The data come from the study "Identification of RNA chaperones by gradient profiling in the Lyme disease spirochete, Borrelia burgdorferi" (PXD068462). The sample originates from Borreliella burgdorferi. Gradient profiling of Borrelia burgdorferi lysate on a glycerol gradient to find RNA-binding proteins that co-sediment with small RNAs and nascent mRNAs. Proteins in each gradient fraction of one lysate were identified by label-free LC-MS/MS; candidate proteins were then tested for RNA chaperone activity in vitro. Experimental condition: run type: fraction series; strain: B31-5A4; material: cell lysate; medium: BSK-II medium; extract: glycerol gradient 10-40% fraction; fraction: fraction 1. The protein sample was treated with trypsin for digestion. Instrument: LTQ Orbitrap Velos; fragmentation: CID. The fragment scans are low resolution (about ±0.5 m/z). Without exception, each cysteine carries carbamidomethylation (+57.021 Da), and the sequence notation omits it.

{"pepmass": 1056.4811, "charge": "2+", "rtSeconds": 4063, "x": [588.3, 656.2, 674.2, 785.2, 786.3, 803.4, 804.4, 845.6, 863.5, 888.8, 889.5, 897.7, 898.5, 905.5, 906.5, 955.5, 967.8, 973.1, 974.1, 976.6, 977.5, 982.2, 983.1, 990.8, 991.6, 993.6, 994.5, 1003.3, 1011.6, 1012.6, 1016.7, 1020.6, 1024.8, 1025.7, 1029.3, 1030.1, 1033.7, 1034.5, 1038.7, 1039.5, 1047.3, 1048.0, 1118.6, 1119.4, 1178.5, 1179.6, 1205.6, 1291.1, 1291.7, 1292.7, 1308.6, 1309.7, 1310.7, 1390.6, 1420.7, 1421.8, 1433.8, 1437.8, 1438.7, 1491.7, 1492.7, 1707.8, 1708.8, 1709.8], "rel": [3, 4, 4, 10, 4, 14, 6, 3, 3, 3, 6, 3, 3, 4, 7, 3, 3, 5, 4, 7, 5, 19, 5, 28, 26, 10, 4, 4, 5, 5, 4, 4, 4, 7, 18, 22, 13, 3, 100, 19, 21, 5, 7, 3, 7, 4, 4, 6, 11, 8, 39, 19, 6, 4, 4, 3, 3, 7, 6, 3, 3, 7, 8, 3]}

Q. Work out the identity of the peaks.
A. 1309.7 (y13+), 1029.3 (b9-H2O+), 803.4 (b7+), 1291.7 (y13-H2O+), 785.2 (b7-H2O+), 1118.6 (b10+), 804.4 (b7+ iso1), 1310.7 (y13+ iso1), 1420.7 (y14-H2O+), 656.2 (b6-H2O+), 1205.6 (b11+), 786.3 (b7-H2O+ iso1), 1390.6 (b13+), 674.2 (b6+), 1119.4 (b10+ iso1), 1491.7 (b14+), 1492.7 (b14+ iso1), 863.5 (y16++)

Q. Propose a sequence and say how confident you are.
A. AADETWEPFASGKTSESGEL
Confidence in the match: 0.99
Alternative assignments: -

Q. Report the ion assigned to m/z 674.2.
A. mz=674.2; ion=b6+; description=the first 6 residues (AADETW), charge 1+

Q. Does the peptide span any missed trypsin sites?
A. 1 altogether: after K13.

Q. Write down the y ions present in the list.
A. y13 and y16.

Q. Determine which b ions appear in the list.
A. b6, b7, b10, b11, b13 and b14.